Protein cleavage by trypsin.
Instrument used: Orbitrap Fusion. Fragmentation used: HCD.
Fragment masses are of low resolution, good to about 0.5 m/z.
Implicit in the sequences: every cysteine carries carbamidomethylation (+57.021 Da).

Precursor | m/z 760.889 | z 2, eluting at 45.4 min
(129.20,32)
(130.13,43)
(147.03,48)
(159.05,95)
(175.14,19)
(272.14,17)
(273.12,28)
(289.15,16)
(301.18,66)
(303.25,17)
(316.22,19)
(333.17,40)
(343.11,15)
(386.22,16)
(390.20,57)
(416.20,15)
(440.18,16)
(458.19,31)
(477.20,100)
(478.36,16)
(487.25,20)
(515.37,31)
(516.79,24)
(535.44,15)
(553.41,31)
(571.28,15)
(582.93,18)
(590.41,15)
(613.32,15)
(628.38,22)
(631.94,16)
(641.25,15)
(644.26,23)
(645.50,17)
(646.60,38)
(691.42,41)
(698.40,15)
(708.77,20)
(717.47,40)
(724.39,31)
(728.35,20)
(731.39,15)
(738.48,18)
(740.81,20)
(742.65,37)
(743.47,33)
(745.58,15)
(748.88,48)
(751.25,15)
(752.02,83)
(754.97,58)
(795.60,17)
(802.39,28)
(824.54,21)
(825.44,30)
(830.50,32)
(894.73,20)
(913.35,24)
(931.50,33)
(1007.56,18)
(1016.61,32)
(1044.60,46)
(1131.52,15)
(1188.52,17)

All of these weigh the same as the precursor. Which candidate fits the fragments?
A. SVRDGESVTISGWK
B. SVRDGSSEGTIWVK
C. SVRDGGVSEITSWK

A

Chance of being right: 0.99
Peak annotations: 129.20 y1-H2O+; 147.03 y1+; 316.22 y2-NH3+; 333.17 y2+; 343.11 b3+; 390.20 y3+; 440.18 b4-H2O+; 458.19 b4+; 477.20 y4+; 478.36 y4+ M+1; 487.25 a5+; 515.37 b5+; 590.41 y5+; 644.26 b6+; 691.42 y6+; 717.47 y13++; 731.39 b7+; 752.02 precursor-H2O++; 830.50 b8+; 913.35 b9-H2O+; 931.50 b9+; 1044.60 b10+; 1131.52 b11+; 1188.52 b12+